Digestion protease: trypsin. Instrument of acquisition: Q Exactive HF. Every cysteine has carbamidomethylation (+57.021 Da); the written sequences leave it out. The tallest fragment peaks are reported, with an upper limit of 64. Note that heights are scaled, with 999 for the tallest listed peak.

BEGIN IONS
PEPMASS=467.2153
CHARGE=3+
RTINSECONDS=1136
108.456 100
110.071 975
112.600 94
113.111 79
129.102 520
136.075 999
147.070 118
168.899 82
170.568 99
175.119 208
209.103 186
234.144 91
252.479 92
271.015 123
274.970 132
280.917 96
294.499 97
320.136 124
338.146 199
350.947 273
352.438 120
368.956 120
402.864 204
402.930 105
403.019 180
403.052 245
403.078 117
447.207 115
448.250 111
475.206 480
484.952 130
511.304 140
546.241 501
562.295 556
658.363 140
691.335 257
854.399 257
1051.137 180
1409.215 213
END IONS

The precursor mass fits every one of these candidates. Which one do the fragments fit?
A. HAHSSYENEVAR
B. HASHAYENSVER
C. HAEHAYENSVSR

C, namely HAEHAYENSVSR. b and y ions matched: 2 for A, 2 for B and 9 for C.

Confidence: very high
Fragment assignments:
m/z 110.071: imm(H)
m/z 136.075: imm(Y)
m/z 175.119: y1
m/z 209.103: b2
m/z 320.136: b3-H2O
m/z 338.146: b3
m/z 447.207: a4
m/z 448.250: y4
m/z 475.206: b4
m/z 546.241: b5
m/z 562.295: y5
m/z 691.335: y6
m/z 854.399: y7